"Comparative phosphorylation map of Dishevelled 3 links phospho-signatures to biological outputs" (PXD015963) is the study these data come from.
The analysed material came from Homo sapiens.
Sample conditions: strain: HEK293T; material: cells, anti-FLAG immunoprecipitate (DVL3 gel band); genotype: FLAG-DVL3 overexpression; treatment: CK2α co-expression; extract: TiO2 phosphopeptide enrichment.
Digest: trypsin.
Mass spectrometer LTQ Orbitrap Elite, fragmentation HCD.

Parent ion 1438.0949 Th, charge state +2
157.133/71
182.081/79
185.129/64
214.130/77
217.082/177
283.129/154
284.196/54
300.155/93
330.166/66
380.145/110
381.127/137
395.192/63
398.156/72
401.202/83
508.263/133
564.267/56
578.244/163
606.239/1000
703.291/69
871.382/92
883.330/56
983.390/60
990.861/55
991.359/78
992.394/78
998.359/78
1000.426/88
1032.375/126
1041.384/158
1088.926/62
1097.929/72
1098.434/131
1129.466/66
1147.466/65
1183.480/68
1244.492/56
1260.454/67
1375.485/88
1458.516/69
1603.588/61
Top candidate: GRS[Phospho]PQPPAEEDEDDFDDTLVAIDTY (prob. 0.99)
Modified residues: phosphorylation on S3
Chemical formula: C119H176N29O52P
Monoisotopic mass: 2874.1757 Da
Precursor error: -0.1 ppm
Matched intensity: 90%
Bonds covered: 16 of 24
Taxon: Homo sapiens
Peptide ends: one end was not made by the enzyme
Fragment matches: 157.133: int. AI-CO; 182.081: y1; 185.129: int. AI; 214.130: b2; 217.082: int. DT; 283.129: y2; 284.196: int. LVA; 300.155: int. AID; 330.166: int. DTL; 380.145: y3-H2O; 381.127: b3; 395.192: int. PPAE; 398.156: y3; 401.202: int. AIDT; 508.263: b5-H3PO4; 564.267: y5-H2O; 578.244: a5; 606.239: b5; 703.291: b6; 871.382: b8; 983.390: b9-NH3; 990.861: b17^2+; 991.359: b17^2+ 13C; 992.394: b18-H3PO4^2+; 1000.426: b9; 1032.375: b18-H2O^2+; 1041.384: b18^2+; 1088.926: b19-H2O^2+; 1097.929: b19^2+; 1098.434: b19^2+ 13C; 1129.466: b10; 1147.466: b20^2+; 1244.492: b11; 1603.588: b14